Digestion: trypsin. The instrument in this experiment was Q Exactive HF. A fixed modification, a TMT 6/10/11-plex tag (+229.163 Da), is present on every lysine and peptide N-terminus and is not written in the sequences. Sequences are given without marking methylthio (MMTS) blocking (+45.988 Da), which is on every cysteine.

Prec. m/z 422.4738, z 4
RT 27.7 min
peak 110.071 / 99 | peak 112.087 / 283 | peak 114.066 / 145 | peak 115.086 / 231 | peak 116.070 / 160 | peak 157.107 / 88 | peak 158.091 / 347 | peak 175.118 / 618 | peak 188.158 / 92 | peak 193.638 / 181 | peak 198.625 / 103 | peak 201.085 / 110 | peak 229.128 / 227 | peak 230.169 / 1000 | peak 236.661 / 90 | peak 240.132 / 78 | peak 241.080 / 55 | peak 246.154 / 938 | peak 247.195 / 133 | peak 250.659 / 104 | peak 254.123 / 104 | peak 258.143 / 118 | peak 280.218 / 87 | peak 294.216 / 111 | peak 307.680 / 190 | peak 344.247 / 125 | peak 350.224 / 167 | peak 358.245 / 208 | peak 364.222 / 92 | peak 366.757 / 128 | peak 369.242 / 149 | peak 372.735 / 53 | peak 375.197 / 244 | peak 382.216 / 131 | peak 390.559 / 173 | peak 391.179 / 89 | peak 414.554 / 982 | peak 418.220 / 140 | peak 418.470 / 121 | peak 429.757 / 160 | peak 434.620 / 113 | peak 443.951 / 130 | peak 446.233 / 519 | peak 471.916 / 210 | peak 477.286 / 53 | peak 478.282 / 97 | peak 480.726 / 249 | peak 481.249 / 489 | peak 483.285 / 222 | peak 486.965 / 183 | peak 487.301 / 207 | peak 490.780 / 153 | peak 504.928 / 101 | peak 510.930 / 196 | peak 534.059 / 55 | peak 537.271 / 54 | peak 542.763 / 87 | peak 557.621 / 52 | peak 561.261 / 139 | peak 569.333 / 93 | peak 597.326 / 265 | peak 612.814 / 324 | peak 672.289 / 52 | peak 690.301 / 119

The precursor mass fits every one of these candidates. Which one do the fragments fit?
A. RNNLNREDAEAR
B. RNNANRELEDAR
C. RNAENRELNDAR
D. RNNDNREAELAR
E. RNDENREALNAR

(A)

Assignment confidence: almost certain
Assigned peaks:
112.087 immonium R-NH3
157.107 y1-H2O
158.091 y1-NH3
175.118 y1
193.638 b1^2
201.085 internal AE
229.128 y2-NH3
230.169 cleaved tag
246.154 y2
250.659 b2^2
307.680 b3^2
364.222 b4^2
375.197 y3
414.554 b8^3
418.220 precursor-NH3^4
418.470 precursor-NH3^4 iso1
446.233 y4
480.726 y8^2
481.249 b10^3
483.285 b2-NH3
490.780 b6-NH3^2
504.928 b11^3
537.271 y9^2
561.261 y5
597.326 b3-NH3
612.814 b8-NH3^2
672.289 y6-H2O
690.301 y6